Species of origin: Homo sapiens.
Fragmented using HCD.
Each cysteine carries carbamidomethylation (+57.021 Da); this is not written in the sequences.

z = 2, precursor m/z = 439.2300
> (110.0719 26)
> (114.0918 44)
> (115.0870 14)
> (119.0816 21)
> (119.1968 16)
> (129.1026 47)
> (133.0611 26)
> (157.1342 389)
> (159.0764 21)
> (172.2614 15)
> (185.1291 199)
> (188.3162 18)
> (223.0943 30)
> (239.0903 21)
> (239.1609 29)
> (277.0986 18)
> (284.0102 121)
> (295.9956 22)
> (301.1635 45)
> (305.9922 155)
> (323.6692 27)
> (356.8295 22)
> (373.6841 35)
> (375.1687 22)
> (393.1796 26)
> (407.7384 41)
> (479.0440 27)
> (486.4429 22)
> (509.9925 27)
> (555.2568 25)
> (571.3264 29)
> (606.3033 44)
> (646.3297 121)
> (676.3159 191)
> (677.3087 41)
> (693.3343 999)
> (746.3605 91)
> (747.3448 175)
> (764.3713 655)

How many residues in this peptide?
Residue count: 8.

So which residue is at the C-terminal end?
N = asparagine.

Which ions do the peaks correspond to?
y1 +N at 133.0611 | y3 +PY at 393.1796 | y5 +GR at 606.3033 | y6 +S at 693.3343 | y7 +A at 764.3713 | b2 +IA at 185.1291 | y3-H2O at 375.1687 | y7-H2O at 746.3605 | y7-NH3 at 747.3448 | y7-H2O++ at 373.6841 | a2 at 157.1342 | internal-AS at 159.0764 | internal-SGR at 301.1635

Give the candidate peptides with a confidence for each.
#1 IASGRPYN | high

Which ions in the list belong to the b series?
b2.

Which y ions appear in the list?
y1, y3, y5, y6 and y7.